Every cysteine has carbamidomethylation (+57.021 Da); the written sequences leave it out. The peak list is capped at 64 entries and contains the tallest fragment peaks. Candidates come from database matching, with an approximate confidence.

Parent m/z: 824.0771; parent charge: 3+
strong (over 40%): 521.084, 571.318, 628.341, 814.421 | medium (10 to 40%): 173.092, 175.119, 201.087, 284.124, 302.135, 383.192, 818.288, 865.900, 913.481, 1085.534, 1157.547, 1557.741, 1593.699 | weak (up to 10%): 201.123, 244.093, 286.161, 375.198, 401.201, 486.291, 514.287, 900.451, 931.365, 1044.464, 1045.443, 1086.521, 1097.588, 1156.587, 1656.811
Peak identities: 173.092 [a2], 175.119 [y1], 201.087 [b2], 201.123 [internal TV], 244.093 [internal AGD], 284.124 [b3-H2O], 286.161 [y5 2+], 302.135 [b3], 375.198 [y3], 383.192 [b4-H2O], 401.201 [b4], 486.291 [a5], 514.287 [b5], 571.318 [y5], 628.341 [y6], 814.421 [y7], 865.900 [y16 2+], 913.481 [y8], 1085.534 [y10], 1097.588 [b10], 1156.587 [y11], 1557.741 [b15], 1593.699 [y15], 1656.811 [b16]
Best candidate: AETVLLIHGYGCAGDVWGPVAER
Estimated confidence: 0.99
Mods: only the fixed ones
Elemental formula: C110H168N30O33S
Calculated monoisotopic mass: 2469.2111 Da
Error: -0.7 ppm
Intensity explained: 81%
Cleavages seen: 15 of 22
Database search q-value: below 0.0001
Measured neutral mass: 2469.209 Da
Stretches of unproven order: A1-E2, G9-Y10, G11-C12, G14-D15, P19-V20, A21-E22

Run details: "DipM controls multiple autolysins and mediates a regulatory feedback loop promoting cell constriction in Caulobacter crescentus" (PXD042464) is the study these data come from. Material from Caulobacter vibrioides was analysed. Conditions of this sample: strain: NA1000 derivative; material: cells; extract: anti-FLAG co-immunoprecipitation after formaldehyde crosslinking. Digestion of the proteins employed trypsin. Spectra from Q Exactive Plus, fragmentation method HCD.